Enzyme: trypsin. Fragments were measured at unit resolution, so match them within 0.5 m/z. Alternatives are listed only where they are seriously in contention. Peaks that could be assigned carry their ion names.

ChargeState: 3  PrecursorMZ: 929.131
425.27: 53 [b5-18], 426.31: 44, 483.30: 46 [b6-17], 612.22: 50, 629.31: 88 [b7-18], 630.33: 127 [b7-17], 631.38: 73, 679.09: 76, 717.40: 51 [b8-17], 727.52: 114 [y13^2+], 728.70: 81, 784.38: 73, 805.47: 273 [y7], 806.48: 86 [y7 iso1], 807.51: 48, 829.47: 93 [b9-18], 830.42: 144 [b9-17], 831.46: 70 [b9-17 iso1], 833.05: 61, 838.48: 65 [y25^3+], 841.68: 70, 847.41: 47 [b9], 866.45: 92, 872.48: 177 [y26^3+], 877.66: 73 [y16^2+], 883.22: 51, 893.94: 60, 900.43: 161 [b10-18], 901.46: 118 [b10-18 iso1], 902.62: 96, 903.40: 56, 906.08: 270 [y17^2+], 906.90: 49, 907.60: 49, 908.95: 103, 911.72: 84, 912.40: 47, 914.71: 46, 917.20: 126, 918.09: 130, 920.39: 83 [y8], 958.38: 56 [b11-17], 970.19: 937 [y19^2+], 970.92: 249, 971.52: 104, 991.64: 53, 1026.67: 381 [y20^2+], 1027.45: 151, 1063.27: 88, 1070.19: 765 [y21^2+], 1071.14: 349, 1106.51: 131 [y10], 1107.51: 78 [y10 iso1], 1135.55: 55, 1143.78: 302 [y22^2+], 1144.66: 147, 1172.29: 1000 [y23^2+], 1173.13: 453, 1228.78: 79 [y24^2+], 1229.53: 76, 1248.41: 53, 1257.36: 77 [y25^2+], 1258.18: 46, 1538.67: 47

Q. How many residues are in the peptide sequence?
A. Number of residues: 28.

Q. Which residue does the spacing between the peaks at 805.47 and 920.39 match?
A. The match is aspartate (D): gap 114.92, residue mass 115.03.

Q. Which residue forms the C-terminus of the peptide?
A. Residue: lysine (K).

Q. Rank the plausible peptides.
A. GNTGLGFSIAGGADNPHIGEDPSIFITK
Est. probability: 0.99

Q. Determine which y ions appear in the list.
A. y7, y8, y10, y13, y16, y17, y19, y20, y21, y22, y23, y24, y25 and y26.

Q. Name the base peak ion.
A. The signal at m/z 1172.29 corresponds to y23^2+, namely the last 23 residues (GFSIAGGADNPHIGEDPSIFITK), charge 2+.

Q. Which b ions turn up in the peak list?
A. b9.

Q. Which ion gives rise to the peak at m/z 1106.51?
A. For m/z 1106.51, the assignment is y10: the last 10 residues (GEDPSIFITK), charge 1+.